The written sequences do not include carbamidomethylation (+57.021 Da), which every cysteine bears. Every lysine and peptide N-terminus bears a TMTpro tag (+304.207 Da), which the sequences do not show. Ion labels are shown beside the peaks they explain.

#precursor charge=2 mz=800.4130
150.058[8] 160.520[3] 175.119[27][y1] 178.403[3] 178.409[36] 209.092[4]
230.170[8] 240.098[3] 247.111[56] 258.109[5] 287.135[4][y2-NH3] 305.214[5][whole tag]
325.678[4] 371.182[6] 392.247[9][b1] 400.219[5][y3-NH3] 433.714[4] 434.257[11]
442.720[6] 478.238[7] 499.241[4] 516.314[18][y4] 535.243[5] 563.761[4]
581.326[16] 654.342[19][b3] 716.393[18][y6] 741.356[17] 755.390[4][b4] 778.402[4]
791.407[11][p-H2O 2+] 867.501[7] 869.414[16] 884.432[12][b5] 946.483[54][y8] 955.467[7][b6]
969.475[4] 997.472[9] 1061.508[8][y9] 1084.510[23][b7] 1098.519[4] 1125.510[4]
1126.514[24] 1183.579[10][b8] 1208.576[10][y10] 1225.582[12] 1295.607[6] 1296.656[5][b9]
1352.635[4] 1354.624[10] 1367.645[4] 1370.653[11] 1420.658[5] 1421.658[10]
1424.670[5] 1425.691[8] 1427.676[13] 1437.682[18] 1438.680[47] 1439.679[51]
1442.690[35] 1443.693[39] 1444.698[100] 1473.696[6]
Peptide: SFDTEAEVLER (confidence 99%)
Monoisotopic mass: 1598.8113 Da | Mass error: +0.1 ppm | Matched intensity: 27% | Bond coverage: 10 of 10 | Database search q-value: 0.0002 | Source protein: 4-trimethylaminobutyraldehyde dehydrogenase (ALDH9A1, P49189) | Taxon: Homo sapiens | Specificity: one end was not made by the enzyme

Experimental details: Derived from Homo sapiens. Recorded for this sample: strain: HCT116; material: cell lysate; extract: soluble fraction after 48-58 °C heat gradient; multiplexed treatments: water control, O-acetyl-ADP-ribose, ADP-ribose, nicotinamide, NAD, AMP (1 mM each). Protein cleavage by trypsin. Spectra were acquired by HCD fragmentation; the instrument was Orbitrap Fusion Lumos.